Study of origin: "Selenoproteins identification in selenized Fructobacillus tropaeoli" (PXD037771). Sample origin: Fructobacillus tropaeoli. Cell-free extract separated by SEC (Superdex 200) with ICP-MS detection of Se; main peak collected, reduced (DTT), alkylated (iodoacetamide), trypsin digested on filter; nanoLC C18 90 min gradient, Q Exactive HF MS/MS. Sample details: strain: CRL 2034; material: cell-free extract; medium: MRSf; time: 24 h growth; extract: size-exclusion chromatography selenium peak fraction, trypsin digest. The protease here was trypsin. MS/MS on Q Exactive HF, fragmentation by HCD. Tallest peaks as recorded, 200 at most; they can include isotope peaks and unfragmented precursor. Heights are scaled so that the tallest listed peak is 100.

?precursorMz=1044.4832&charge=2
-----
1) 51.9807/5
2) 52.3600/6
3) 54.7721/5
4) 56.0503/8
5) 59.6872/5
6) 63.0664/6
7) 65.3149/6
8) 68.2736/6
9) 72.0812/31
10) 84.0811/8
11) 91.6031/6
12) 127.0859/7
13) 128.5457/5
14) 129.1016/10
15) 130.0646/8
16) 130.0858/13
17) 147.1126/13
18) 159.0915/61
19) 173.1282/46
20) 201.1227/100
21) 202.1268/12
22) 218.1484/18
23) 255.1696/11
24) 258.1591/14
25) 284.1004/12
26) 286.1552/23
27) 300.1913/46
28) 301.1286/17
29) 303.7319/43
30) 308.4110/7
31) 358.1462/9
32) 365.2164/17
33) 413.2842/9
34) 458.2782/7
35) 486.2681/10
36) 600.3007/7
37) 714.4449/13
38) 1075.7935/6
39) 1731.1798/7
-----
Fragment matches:
m/z 147.1126: y1 +K
m/z 218.1484: y2 +A
m/z 365.2164: y3 +F
m/z 201.1227: b2 +TV
m/z 300.1913: b3 +V
m/z 486.2681: b4 +W
m/z 129.1016: y1-18
m/z 130.0858: y1-17
m/z 173.1282: a2
m/z 258.1591: int VW-28
m/z 286.1552: int VW
m/z 301.1286: int WN
m/z 72.0812: imm. V
m/z 84.0811: imm. K-17
m/z 159.0915: imm. W
m/z 202.1268: b2 M+1
Matches:
1. TVVWNGPM(+15.99)GVFEM(+15.99)ENFAK [0.90]
Modified residues: oxidation on M8 and oxidation on M13
Elemental formula: C94H138N22O28S2
Monoisotopic mass: 2086.9492 Da
Mass error: +1.3 ppm
From protein: Phosphoglycerate kinase (pgk, A0A3F3H4C0)